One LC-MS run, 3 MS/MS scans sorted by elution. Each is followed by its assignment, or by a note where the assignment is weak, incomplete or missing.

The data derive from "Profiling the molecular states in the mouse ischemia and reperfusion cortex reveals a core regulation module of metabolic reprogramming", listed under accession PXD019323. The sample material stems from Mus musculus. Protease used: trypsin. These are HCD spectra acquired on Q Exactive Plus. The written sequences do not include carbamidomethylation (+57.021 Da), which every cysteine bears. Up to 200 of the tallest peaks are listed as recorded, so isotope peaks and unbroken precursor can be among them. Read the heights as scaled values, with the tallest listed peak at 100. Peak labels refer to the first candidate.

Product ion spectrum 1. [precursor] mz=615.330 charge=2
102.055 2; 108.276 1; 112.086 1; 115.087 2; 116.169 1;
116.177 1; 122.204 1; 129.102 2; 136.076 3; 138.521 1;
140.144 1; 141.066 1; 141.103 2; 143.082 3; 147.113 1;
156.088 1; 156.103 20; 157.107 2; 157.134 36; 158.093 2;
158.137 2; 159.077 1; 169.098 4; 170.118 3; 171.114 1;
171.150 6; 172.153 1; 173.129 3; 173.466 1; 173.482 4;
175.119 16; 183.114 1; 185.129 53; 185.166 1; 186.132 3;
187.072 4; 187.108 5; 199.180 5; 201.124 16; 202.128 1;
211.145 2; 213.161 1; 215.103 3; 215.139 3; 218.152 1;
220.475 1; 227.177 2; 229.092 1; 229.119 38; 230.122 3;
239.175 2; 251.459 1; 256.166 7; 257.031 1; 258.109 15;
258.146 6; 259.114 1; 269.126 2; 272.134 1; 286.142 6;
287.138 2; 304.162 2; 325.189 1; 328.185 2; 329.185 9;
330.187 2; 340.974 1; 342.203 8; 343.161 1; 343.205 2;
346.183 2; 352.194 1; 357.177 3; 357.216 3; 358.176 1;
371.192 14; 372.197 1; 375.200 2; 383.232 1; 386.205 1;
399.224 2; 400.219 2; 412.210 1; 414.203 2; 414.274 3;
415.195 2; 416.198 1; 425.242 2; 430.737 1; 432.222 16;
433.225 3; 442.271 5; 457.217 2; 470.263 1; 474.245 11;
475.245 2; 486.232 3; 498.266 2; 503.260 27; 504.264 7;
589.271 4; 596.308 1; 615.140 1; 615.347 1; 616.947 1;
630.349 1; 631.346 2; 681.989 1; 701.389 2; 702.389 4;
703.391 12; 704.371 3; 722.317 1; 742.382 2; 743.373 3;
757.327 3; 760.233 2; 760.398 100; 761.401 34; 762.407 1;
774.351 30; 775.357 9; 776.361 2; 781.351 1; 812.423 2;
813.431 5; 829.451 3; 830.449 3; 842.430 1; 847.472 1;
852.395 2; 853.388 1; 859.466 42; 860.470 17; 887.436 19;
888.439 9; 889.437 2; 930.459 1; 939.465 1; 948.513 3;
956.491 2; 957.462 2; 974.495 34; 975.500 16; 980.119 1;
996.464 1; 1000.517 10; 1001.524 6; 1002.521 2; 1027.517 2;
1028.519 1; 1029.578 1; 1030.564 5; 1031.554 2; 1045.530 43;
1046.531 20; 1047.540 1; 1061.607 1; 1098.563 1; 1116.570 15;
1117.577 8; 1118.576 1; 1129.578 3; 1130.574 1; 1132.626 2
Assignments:
175.119: y1
304.162: y2
375.200: y3
432.222: y4
503.260: y5
352.194: y6++
760.398: y7
859.466: y8
974.495: y9
1045.530: y10
1116.570: y11
185.129: b2
256.166: b3
371.192: b4
470.263: b5
158.093: y1-NH3
287.138: y2-NH3
415.195: y4-NH3
486.232: y5-NH3
742.382: y7-H2O
743.373: y7-NH3
956.491: y9-H2O
957.462: y9-NH3
1027.517: y10-H2O
1098.563: y11-H2O
157.134: a2
442.271: a5
115.087: int. AA-CO
143.082: int. AA
159.077: int. AD-CO
187.072: int. AD
187.108: int. DV-CO
215.103: int. DV
258.109: int. AAD
258.146: int. GK[Lactyl]
286.142: int. ADV
329.185: int. GK[Lactyl]A
343.161: int. ADVG
357.177: int. AADV
357.216: int. VGK[Lactyl]
386.205: int. GK[Lactyl]AG
400.219: int. K[Lactyl]AGA
102.055: E immonium
112.086: R-NH3 immonium
158.137: a2 M+1
186.132: b2 M+1
259.114: int. AAD M+1
330.187: int. GK[Lactyl]A M+1
372.197: b4 M+1
416.198: y4-NH3 M+1
433.225: y4 M+1
504.264: y5 M+1
761.401: y7 M+1
762.407: y7 M+2
860.470: y8 M+1
975.500: y9 M+1
1028.519: y10-H2O M+1
1046.531: y10 M+1
1047.540: y10 M+2
1117.577: y11 M+1
1118.576: y11 M+2
Potential peptides:
1. LAADVGK[Lactyl]AGAER | 90%
PTMs: lactylation on K7
Elemental formula: C51H88N16O19
Order not shown by the fragments: none

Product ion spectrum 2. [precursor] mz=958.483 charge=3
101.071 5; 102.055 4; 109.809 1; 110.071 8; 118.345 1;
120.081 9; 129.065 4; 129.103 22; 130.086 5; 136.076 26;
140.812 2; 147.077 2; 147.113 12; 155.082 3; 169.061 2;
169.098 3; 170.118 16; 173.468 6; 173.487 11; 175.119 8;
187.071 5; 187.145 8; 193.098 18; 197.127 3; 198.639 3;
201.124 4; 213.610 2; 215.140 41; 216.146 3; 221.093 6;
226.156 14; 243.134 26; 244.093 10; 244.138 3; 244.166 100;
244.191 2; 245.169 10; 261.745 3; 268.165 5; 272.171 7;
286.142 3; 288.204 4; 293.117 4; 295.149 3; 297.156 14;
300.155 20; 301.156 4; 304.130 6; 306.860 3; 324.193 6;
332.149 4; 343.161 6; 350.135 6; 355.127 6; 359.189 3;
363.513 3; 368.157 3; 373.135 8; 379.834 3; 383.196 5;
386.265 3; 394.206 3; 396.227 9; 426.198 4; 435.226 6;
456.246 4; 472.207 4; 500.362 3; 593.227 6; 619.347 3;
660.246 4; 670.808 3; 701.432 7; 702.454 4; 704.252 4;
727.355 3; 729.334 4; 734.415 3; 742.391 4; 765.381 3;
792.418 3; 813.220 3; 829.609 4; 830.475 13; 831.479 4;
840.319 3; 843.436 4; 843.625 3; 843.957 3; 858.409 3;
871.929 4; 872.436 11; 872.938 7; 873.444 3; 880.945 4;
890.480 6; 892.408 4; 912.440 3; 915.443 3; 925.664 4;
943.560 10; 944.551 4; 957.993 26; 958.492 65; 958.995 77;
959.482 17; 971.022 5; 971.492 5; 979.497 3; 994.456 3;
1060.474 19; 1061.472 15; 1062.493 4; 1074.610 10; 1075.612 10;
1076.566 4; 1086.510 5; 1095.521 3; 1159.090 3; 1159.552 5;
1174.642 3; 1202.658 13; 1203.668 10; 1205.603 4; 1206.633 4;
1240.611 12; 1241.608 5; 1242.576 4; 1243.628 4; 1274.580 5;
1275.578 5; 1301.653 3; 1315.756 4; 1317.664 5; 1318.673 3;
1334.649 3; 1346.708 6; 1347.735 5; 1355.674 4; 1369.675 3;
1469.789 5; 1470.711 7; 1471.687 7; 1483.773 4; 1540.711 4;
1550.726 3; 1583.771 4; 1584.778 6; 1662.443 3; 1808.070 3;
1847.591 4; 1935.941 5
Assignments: no ion series assigned
Potential peptides: unassigned

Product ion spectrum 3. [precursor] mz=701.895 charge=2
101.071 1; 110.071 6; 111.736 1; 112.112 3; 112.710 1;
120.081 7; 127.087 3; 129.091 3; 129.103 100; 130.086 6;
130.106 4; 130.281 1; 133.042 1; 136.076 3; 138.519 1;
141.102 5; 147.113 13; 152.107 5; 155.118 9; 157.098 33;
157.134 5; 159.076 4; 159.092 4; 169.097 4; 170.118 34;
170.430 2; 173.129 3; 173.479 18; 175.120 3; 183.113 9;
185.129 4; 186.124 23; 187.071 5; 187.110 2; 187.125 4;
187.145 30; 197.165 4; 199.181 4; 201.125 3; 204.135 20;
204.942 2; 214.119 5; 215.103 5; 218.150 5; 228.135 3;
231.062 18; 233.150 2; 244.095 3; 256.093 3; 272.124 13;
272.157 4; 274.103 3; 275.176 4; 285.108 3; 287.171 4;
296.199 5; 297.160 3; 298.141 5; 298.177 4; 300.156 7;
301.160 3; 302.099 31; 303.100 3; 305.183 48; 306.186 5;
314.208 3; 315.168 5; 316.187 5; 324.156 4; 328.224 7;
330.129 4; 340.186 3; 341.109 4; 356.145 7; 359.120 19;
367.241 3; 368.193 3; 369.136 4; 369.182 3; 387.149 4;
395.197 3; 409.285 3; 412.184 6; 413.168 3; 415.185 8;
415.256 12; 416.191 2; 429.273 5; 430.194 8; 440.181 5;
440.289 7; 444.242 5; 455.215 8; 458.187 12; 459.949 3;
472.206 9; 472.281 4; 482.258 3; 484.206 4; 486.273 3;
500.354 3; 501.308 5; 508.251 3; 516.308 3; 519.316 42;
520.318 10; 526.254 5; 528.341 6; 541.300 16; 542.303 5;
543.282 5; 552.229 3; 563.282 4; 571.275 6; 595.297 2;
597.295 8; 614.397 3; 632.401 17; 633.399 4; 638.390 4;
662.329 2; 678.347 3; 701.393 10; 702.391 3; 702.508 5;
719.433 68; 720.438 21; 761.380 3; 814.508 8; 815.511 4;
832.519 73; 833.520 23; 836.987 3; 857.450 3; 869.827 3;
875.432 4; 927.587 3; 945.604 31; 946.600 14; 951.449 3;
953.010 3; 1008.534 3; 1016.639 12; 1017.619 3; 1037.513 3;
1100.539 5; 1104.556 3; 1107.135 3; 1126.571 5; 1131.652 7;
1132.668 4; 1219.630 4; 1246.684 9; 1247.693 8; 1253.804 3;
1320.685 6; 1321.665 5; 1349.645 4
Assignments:
147.113: y1
204.135: y2
305.183: y3
519.316: y4
632.401: y5
719.433: y6
832.519: y7
945.604: y8
1016.639: y9
1131.652: y10
1246.684: y11
157.098: b2
272.124: b3
387.149: b4
458.187: b5
571.275: b6
130.086: y1-NH3
186.124: y2-H2O
187.110: y2-NH3
287.171: y3-H2O
501.308: y4-H2O
614.397: y5-H2O
814.508: y7-H2O
927.587: y8-H2O
369.136: b4-H2O
440.181: b5-H2O
541.300: b10-NH3++
129.103: a2
430.194: a5
543.282: a6
157.134: int. AL-CO
159.076: int. TG
173.129: int. LS-CO
183.113: int. LS-H2O
185.129: int. AL
187.071: int. DA
201.125: int. LS
215.103: int. VD
231.062: int. DD
296.199: int. LLS-H2O
298.177: int. K[hydroxyisobutyryl]T-H2O
300.156: int. DAL
302.099: int. DDA
314.208: int. LLS
316.187: int. K[hydroxyisobutyryl]T
328.224: int. LK[hydroxyisobutyryl]
330.129: int. VDD
415.185: int. DDAL
415.256: int. SLK[hydroxyisobutyryl]
429.273: int. LK[hydroxyisobutyryl]T
516.308: int. SLK[hydroxyisobutyryl]T
528.341: int. LSLK[hydroxyisobutyryl]
130.106: a2 M+1
187.125: y2-H2O M+1
301.160: int. DAL M+1
303.100: int. DDA M+1
306.186: y3 M+1
416.191: int. DDAL M+1
520.318: y4 M+1
633.399: y5 M+1
720.438: y6 M+1
815.511: y7-H2O M+1
833.520: y7 M+1
946.600: y8 M+1
1247.693: y11 M+1
Potential peptides:
1. GVDDALLSLK[hydroxyisobutyryl]TGK | 90%
PTMs: hydroxyisobutyrylation on K10
Elemental formula: C61H107N15O22
Order not shown by the fragments: G1-V2